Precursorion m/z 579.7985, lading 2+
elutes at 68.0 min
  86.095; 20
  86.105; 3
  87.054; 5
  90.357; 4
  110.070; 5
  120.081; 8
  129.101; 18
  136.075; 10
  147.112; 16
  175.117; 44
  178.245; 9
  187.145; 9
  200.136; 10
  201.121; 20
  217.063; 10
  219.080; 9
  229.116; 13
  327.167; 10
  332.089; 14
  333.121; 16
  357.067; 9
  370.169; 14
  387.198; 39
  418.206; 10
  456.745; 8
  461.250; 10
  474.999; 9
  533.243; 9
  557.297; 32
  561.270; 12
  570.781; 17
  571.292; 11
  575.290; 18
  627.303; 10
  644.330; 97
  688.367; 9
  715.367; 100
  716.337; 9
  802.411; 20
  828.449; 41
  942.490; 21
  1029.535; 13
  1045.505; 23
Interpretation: IDQNLNWQK, 0.99
PTMs: none | Share of listed intensity explained: 25% | Bonds covered: 7 of 8 | Neutral mass: 1157.582 Da | Order not shown by the fragments: W7-Q8
Fragment annotation: 1045.505 y8+, 802.411 y6+, 86.095 immonium L/I, 201.121 a2+, 129.101 y1-H2O+, 575.290 y4+, 570.781 precursor-H2O++, 147.112 y1+, 229.116 b2+, 571.292 precursor-NH3++, 461.250 y3+, 688.367 y5+, 87.054 immonium N

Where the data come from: Recorded for this sample: organism: Saccharomyces cerevisiae. enzyme=trypsin. Fragmentation: HCD.